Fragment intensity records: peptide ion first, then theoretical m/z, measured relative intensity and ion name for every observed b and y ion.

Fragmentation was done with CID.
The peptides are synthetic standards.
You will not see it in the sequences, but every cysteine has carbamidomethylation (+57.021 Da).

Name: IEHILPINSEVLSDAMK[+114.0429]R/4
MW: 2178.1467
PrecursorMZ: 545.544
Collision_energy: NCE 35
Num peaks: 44
175.119 3 y1
183.437 2 y3³⁺
243.134 2 b2
274.652 1 y3²⁺
303.684 6 b5²⁺
310.171 6 y4²⁺
345.187 1 y8³⁺
352.211 18 b6²⁺
367.684 2 y5²⁺
380.193 3 b3
408.753 27 b7²⁺
411.200 7 y6²⁺
417.257 12 y2
455.226 19 y11³⁺
465.774 15 b8²⁺
467.742 18 y7²⁺
493.277 8 b4
509.290 8 b9²⁺
517.277 35 y8²⁺
525.272 69 y13³⁺
562.966 5 y14³⁺
573.811 9 b10²⁺
581.798 13 y9²⁺
600.661 2 y15³⁺
606.361 22 b5
619.334 6 y4
623.346 12 b11²⁺
625.314 44 y10²⁺
646.347 4 y16³⁺
669.019 2 b17³⁺
679.888 7 b12²⁺
682.335 100 y11²⁺
689.362 4 y17³⁺
703.414 15 b6
723.404 1 b13²⁺
734.361 4 y5
738.877 5 y12²⁺
780.917 3 b14²⁺
787.404 13 y13²⁺
816.498 9 b7
821.393 4 y6
843.946 1 y14²⁺
930.541 2 b8
934.477 1 y7

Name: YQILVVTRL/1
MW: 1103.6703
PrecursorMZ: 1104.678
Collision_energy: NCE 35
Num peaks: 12
389.251 5 y3
405.213 38 b3
488.319 11 y4
518.297 19 b4
587.388 9 y5
617.366 44 b5
700.472 18 y6
716.434 17 b6
813.556 13 y7
817.482 6 b7
941.614 3 y8
973.583 100 b8

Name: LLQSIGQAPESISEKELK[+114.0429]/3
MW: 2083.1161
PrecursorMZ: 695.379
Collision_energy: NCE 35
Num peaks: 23
227.175 2 b2
261.156 4 y1
355.234 3 b3
374.240 1 y2
424.230 3 y6²⁺
442.266 2 b4
555.350 8 b5
612.372 1 b6
631.377 2 y4
637.335 11 y10²⁺
672.854 7 y11²⁺
736.883 4 y12²⁺
740.430 1 b7
760.420 2 y5
765.394 100 y13²⁺
811.467 2 b8
821.936 8 y14²⁺
847.452 7 y6
855.949 2 b16²⁺
865.452 38 y15²⁺
912.491 3 b17²⁺
929.481 16 y16²⁺
1273.663 1 y10

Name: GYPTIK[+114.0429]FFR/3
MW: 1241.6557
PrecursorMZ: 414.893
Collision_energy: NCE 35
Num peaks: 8
221.092 14 b2
322.187 2 y2
356.200 6 y4²⁺
387.711 2 b6²⁺
463.266 1 y6²⁺
469.256 3 y3
511.793 100 y7²⁺
532.277 2 b5

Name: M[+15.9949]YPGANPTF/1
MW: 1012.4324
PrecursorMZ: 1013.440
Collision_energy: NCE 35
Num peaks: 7
364.187 2 y3
478.230 4 y4
536.217 3 b5
650.260 23 b6
703.341 100 y7
747.313 1 b7
848.361 8 b8

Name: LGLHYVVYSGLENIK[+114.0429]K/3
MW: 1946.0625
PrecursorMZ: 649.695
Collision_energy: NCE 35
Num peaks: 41
284.197 1 b3
308.692 2 y4²⁺
342.197 1 b6²⁺
373.214 4 y5²⁺
389.251 38 y2
391.732 2 b7²⁺
421.256 7 b4
429.756 15 y6²⁺
458.267 17 y7²⁺
473.263 10 b8²⁺
501.783 23 y8²⁺
502.335 37 y3
516.779 6 b9²⁺
545.290 20 b10²⁺
583.314 24 y9²⁺
584.319 12 b5
601.832 20 b11²⁺
616.378 83 y4
632.848 11 y10²⁺
666.353 15 b12²⁺
682.383 14 y11²⁺
683.388 17 b6
723.375 15 b13²⁺
745.420 100 y5
763.914 9 y12²⁺
779.917 18 b14²⁺
782.456 48 b7
832.444 21 y13²⁺
858.504 18 y6
888.986 3 y14²⁺
900.986 24 b15²⁺
915.526 30 y7
917.497 28 y15²⁺
945.519 32 b8
1002.558 19 y8
1032.551 16 b9
1089.573 27 b10
1165.621 3 y9
1202.657 9 b11
1331.699 2 b12
1445.742 1 b13